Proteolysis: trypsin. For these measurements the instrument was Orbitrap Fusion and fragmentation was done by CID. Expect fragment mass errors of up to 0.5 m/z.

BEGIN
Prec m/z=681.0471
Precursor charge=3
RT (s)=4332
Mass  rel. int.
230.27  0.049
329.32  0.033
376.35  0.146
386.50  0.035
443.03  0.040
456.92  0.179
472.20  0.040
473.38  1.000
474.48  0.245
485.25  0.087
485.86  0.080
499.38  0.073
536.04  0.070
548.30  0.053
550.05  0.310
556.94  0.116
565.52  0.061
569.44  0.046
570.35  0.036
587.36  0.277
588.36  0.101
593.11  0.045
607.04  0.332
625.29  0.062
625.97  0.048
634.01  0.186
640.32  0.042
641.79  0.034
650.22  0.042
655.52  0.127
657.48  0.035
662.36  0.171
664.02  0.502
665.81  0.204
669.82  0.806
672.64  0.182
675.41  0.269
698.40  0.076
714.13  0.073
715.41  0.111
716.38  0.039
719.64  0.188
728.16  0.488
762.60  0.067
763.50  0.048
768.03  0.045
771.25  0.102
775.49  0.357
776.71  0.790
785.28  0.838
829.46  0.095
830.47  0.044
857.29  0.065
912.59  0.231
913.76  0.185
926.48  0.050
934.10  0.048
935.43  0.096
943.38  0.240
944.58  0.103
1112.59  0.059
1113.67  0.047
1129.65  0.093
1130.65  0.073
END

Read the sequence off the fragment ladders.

The neutral mass of the precursor (m/z 681.0471, 3+) is 2040.119 Da.

y series read C-terminus first; origin at water plus a proton (19.018):
y1 376.35: +357.33 = K(+229.16)
y2 473.38: +97.03 = P
y3 587.36: +113.98 = N
y4 715.41: +128.05 = Q
y5 829.46: +114.05 = N
y6 943.38: +113.92 = N
y ion 1129.65: +186.27 = possibly W, or A + D, or E + G, or S + V
Last y ion to MH+: 911.48 = an unread stretch

b series (read from the N-terminus; start 1.007, a proton):
b1 329.32: +328.31 = V with the terminal +229.16
b3 499.38: +170.06 = possibly A + V, or G + L/I
b4 662.36: +162.98 = Y
b5 775.49: +113.13 = L/I
b6 912.59: +137.10 = H

Reading, N- to C-terminus: (tmt)-V[170.06 Da]YLH[186.27 Da]NNQNPK(tmt) (unresolved stretches are given as masses). I and L are not distinguished.

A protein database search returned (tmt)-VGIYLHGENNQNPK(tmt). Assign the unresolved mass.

170.06 Da is GI, whose residues add up to 170.106.
186.27 Da is GE, whose residues add up to 186.064.
Calculated mass 2040.116 Da; observed 2040.119 Da.

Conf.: very strong, 99%
Explained peaks: y2 473.38, b12²⁺ 785.28, b10²⁺ 664.02, b11²⁺ 728.16, b5 775.49, b9²⁺ 607.04, b8²⁺ 550.05, y3 587.36, prec-H2O³⁺ 675.41, y2+i 474.48, y6 943.38, b6 912.59, y9²⁺ 634.01, b6²⁺ 456.92, b4 662.36, y1 376.35, y4 715.41, y6+i 944.58, y3+i 588.36, y5 829.46, y8 1129.65, b7²⁺ 485.25, y4-NH3 698.40, b3 499.38, y8+i 1130.65, y8²⁺ 565.52, y8-NH3 1112.59, y6-NH3 926.48, y8-NH3+i 1113.67, y3-H2O 569.44, y5+i 830.47, y4+i 716.38, b1 329.32